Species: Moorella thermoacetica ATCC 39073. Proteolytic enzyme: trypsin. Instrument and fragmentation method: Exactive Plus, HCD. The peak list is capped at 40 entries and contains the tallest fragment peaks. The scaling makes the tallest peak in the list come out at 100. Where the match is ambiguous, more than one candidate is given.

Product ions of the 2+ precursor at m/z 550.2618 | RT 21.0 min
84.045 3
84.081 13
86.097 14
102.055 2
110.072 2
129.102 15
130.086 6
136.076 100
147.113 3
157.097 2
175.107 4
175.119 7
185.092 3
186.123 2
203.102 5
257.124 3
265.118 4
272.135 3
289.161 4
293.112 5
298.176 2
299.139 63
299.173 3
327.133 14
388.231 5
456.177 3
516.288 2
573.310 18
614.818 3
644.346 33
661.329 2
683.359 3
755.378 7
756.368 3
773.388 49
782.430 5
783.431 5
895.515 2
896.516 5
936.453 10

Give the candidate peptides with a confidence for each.
* YYEAGQVNR	very strong

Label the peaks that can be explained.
{"imm E-H2O": 84.05, "imm E": 102.06, "imm Y": 136.08, "y1": 175.12, "int(AGQ)": 257.12, "int(YE-CO)": 265.12, "y2-NH3": 272.14, "y2": 289.16, "int(YE)": 293.11, "a2": 299.14, "b2": 327.13, "y3": 388.23, "b3": 456.18, "y4": 516.29, "y5": 573.31, "y6": 644.35, "y7-H2O": 755.38, "y7-NH3": 756.37, "y7": 773.39, "y8": 936.45}

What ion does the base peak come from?
Ion: imm Y. m/z: 136.076. Corresponds to the immonium ion of tyrosine.

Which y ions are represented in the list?
y1, y2, y3, y4, y5, y6, y7 and y8.

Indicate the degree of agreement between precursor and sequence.
The expected m/z is 550.2620, making the error -0.3 ppm.